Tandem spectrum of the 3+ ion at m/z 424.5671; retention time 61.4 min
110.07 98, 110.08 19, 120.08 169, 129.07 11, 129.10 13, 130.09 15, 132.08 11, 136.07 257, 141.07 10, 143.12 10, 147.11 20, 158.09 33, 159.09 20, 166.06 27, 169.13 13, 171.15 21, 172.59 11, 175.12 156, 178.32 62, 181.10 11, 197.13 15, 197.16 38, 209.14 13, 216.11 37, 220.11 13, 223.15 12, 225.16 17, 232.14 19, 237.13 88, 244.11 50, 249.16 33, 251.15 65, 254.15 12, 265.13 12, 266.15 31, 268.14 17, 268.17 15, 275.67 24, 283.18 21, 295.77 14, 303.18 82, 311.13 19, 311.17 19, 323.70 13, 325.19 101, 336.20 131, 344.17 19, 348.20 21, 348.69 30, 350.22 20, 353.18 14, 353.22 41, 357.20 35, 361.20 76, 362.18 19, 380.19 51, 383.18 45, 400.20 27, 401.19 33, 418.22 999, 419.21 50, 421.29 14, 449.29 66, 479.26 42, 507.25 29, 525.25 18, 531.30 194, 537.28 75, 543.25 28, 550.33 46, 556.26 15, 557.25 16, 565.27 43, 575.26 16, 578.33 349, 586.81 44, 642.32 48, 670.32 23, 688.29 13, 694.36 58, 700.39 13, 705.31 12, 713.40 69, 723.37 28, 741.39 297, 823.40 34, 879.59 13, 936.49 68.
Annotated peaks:
418.22	y3
578.33	b5
741.39	b6
136.07	immonium Y
531.30	y4
175.12	y1
336.20	b3
110.07	immonium H
237.13	int VH
361.20	y2
537.28	y8++
713.40	a6
936.49	y7
449.29	b4
251.15	int HL
694.36	y5
380.19	int HLE
244.11	int GW
550.33	a5
586.81	y9++
479.26	int VHLE
216.11	int GW-CO
823.40	y6
158.09	y1-NH3
401.19	y3-NH3
266.15	y4++
723.37	b6-H2O
543.25	int HLEY
171.15	a2
350.22	int VHL
159.09	immonium W
344.17	y2-NH3
362.18	int HLE-H2O
421.29	a4
209.14	int VH-CO
223.15	int HL-CO
172.59	y2-NH3++
Assignment: VVHLEYLGWR - very high
Formula: C61H90N16O14
Monoisotopic mass: 1270.6822 Da
Precursor error: -2.2 ppm
Matched intensity: 72%
Cleavages seen: 9 of 9
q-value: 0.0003

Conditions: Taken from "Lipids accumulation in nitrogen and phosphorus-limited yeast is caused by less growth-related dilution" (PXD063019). Species in the dataset: Yarrowia lipolytica and Rhodotorula toruloides. The sample: strain: IFO0880; material: cells; method: label-free data-dependent acquisition, Orbitrap Fusion Lumos. Peptides were generated by digestion with trypsin. Fragmentation method: HCD.